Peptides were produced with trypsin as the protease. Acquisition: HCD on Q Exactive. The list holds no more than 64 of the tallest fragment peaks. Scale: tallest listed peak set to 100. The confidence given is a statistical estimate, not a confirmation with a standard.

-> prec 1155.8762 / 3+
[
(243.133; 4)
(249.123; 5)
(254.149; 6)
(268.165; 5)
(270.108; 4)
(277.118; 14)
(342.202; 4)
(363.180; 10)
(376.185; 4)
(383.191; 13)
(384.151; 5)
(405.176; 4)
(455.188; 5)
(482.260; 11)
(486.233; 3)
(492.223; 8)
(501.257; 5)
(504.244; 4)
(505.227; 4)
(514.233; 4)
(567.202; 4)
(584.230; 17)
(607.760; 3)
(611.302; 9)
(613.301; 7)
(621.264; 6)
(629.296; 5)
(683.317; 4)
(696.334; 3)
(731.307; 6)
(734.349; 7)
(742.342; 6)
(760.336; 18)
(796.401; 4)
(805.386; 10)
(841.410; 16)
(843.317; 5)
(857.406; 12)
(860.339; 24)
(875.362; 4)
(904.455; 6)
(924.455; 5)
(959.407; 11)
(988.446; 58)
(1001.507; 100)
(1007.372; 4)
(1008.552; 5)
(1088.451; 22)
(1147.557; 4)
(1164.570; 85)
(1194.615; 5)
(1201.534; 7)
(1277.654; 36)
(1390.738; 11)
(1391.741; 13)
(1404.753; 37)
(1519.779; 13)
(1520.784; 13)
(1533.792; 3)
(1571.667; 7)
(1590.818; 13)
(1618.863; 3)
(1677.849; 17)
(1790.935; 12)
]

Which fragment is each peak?
243.133 → int. EL
249.123 → int. EF-CO
254.149 → int. PGV
268.165 → int. PVA
270.108 → int. DPG
277.118 → int. EF
342.202 → int. VEL
363.180 → y3
376.185 → int. FEV
383.191 → b4
384.151 → int. PGDN
455.188 → int. PGDNA
482.260 → b5
492.223 → y4
501.257 → y9^2+
505.227 → int. EFEV
514.233 → int. PGVEM
584.230 → int. PGDNAE
611.302 → b6
613.301 → int. PGVEMV
621.264 → y5
734.349 → y6
742.342 → b7
805.386 → y7
841.410 → b8
904.455 → y8
988.446 → b9
1001.507 → y9
1164.570 → y10
1277.654 → y11
1390.738 → y12
1391.741 → y12 M+1
1519.779 → y13
1520.784 → y13 M+1
1571.667 → b15
1618.863 → y14

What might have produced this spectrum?
LDPGVEMVM[Oxidation]PGDNAEFEVELIYPVALEEGMR
ID confidence: 0.95

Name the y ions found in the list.
y3, y4, y5, y6, y7, y8, y9, y10, y11, y12, y13 and y14.